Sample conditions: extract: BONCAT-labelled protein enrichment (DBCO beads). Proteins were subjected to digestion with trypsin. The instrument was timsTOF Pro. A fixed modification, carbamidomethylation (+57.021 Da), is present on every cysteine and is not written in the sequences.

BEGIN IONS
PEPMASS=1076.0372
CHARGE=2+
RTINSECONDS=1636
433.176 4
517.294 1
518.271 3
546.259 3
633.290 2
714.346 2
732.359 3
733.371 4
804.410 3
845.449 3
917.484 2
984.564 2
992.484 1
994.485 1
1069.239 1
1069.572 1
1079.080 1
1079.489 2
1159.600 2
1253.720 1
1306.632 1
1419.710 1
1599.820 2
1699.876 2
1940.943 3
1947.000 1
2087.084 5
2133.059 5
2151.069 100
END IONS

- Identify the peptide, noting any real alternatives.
  1) M(ox)GIDISVLM(ox)GANIASEVAAEK (firm)

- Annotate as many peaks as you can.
  b4	433.176
y5	517.294
b5	546.259
b6	633.290
b7-H2O	714.346
b7	732.359
y7	733.371
y8	804.410
b8	845.449
y9	917.484
b9	992.484
y12	1159.600
y13	1306.632
y14	1419.710
y19	1947.000
p	2151.069